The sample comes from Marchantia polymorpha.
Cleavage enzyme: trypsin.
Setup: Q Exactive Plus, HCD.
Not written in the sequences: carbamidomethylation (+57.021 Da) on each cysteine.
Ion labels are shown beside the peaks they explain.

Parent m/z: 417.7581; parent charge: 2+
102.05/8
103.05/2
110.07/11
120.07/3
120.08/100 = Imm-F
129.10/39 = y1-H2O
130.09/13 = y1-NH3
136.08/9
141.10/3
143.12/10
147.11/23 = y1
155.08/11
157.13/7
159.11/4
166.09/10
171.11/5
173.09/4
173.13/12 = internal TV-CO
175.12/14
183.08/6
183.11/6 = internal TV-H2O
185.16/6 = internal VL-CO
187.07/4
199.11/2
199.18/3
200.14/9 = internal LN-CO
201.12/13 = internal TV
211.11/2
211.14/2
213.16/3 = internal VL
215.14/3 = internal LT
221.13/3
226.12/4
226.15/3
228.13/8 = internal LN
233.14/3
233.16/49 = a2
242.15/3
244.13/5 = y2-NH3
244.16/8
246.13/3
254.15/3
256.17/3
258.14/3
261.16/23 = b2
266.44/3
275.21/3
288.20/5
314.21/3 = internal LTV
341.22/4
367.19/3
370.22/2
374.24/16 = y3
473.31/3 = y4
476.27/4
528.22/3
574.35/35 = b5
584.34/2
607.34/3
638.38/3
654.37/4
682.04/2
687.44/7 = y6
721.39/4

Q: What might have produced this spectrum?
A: FLTVLNK
Posterior probability: 0.98
Alternative assignments: -

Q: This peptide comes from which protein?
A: DUF676 domain-containing protein (AXG93_4689s1620, A0A176WML4), residues 216 to 222 (not unique: other genes encoding it, 1).